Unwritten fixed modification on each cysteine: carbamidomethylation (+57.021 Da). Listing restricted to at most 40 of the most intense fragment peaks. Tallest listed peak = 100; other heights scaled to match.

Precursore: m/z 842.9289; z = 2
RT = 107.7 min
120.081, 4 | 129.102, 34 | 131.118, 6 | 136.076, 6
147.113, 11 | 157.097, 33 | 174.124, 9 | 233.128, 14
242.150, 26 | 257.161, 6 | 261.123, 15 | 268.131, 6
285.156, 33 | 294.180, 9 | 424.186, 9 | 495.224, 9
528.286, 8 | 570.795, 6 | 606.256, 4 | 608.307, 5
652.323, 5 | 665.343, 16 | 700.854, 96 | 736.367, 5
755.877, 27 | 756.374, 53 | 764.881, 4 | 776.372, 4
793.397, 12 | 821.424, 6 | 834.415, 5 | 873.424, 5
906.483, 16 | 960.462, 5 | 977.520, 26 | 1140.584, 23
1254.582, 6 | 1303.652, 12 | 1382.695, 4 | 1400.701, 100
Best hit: [Carbamyl]-IQPYYALQHSFFK
Confidence: very strong, 99%
PTMs: carbamylation on the N-terminus
Elemental formula: C82H113N19O20
Matched intensity: 94%
Protein match: Dual specificity tyrosine-phosphorylation-regulated kinase 1A (DYRK1A, Q13627)
Location: 468-480
Taxon: Homo sapiens
Annotation: y1 147.113 | y2 294.180 | y4 528.286 | y5 665.343 | y6 793.397 | y7 906.483 | y8 977.520 | y9 1140.584 | y9++ 570.795 | y10 1303.652 | y10++ 652.323 | y11 1400.701 | y11++ 700.854 | y12++ 764.881 | b1 157.097 | b2 285.156 | y6-NH3 776.372 | y11-H2O 1382.695 | y12-H2O++ 755.877 | y12-NH3++ 756.374 | b2-NH3 268.131 | a1 129.102 | a2 257.161 | precursor-NH3++ 834.415 | PY-CO internal 233.128 | LQ internal 242.150 | PY internal 261.123 | PYY internal 424.186 | PYYA internal 495.224 | PYYAL internal 608.307 | PYYALQ internal 736.367 | Imm-F 120.081 | Imm-Y 136.076

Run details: Origin (species): Homo sapiens. The sample: strain: U2OS; extract: His10-SUMO-2 conjugate purification (denaturing). Enzyme used for proteolysis: trypsin. Ion dissociation was performed by HCD.